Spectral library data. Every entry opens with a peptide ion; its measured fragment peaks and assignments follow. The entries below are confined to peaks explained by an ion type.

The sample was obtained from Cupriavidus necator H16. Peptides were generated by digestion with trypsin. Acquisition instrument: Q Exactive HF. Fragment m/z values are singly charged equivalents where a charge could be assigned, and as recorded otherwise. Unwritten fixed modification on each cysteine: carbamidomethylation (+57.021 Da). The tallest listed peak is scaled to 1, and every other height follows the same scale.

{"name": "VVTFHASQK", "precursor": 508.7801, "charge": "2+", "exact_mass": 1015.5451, "mz_values": [101.071, 110.072, 120.081, 129.103, 130.086, 147.113, 171.149, 199.144, 201.123, 209.104, 362.202, 386.185, 433.241, 457.216, 570.301, 717.374, 818.411], "intensity_values": [0.08, 0.51, 0.11, 0.49, 0.16, 0.19, 1.00, 0.28, 0.08, 0.14, 0.08, 0.12, 0.13, 0.07, 0.15, 0.09, 0.22], "label": ["Q immonium", "H immonium", "F immonium", "y1-H2O", "y1-NH3", "y1", "a2", "b2", "int. VT", "int. HA", "y3", "int. TFH", "y4", "int. TFHA", "y5", "y6", "y7"]}
Certainty: 0.99

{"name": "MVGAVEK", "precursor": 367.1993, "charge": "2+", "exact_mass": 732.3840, "mz_values": [101.108, 102.056, 104.053, 129.067, 129.102, 130.086, 143.118, 147.113, 157.097, 171.113, 201.123, 203.121, 228.134, 229.117, 231.116, 258.145, 276.156, 327.202, 357.177, 375.226, 446.260, 503.283, 602.350], "intensity_values": [0.02, 0.02, 0.69, 0.02, 0.28, 0.13, 0.03, 0.22, 0.04, 0.02, 0.02, 1.00, 0.26, 0.07, 0.08, 0.27, 0.27, 0.02, 0.07, 0.09, 0.04, 0.37, 0.15], "label": ["K immonium", "E immonium", "M immonium", "int. GA", "y1-H2O", "y1-NH3", "int. AV-CO", "y1", "int. VG", "int. AV", "int. VE-CO", "a2", "int. VGA", "int. VE", "b2", "y2-H2O", "y2", "int. VGAV", "int. GAVE", "y3", "y4", "y5", "y6"]}
Certainty: 0.99

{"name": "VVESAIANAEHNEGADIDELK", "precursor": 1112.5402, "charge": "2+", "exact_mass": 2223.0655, "mz_values": [110.072, 129.102, 130.087, 147.113, 171.149, 199.144, 201.123, 229.118, 245.077, 260.197, 272.159, 328.187, 371.230, 387.187, 389.238, 397.208, 458.257, 468.245, 486.255, 504.268, 617.356, 732.376, 860.431, 1103.510, 1104.534, 1240.579, 1607.725, 1608.689, 1625.732], "intensity_values": [0.16, 0.46, 0.35, 0.78, 1.00, 0.67, 0.12, 0.25, 0.17, 0.55, 0.15, 0.25, 0.22, 0.18, 0.17, 0.22, 0.12, 0.40, 0.43, 0.25, 0.29, 0.15, 0.19, 0.17, 0.13, 0.32, 0.12, 0.14, 0.28], "label": ["H immonium", "y1-H2O", "y1-NH3", "y1", "a2", "b2", "int. VE-CO", "int. VE", "int. DE", "y2", "int. SAI", "b3", "y3-H2O", "int. VESA", "y3", "b4-H2O", "a5", "b5-H2O", "b5", "y4", "y5", "y6", "y8", "y10", "b11-NH3", "y11", "b16", "y15-NH3", "y15"]}
Certainty: 0.99

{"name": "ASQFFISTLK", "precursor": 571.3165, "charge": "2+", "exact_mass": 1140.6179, "mz_values": [101.071, 120.081, 129.102, 130.086, 131.081, 141.066, 147.113, 159.076, 189.086, 216.098, 260.196, 269.123, 295.143, 361.243, 423.203, 448.278, 561.361, 708.425, 855.497], "intensity_values": [1.00, 0.67, 0.21, 0.17, 0.25, 0.19, 0.27, 0.14, 0.05, 0.22, 0.12, 0.08, 0.12, 0.10, 0.06, 0.26, 0.16, 0.18, 0.23], "label": ["Q immonium", "F immonium", "y1-H2O", "y1-NH3", "a2", "b2-H2O", "y1", "b2", "int. ST", "int. SQ", "y2", "b3-H2O", "int. FF", "y3", "int. QFF", "y4", "y5", "y6", "y7"]}
Certainty: 0.99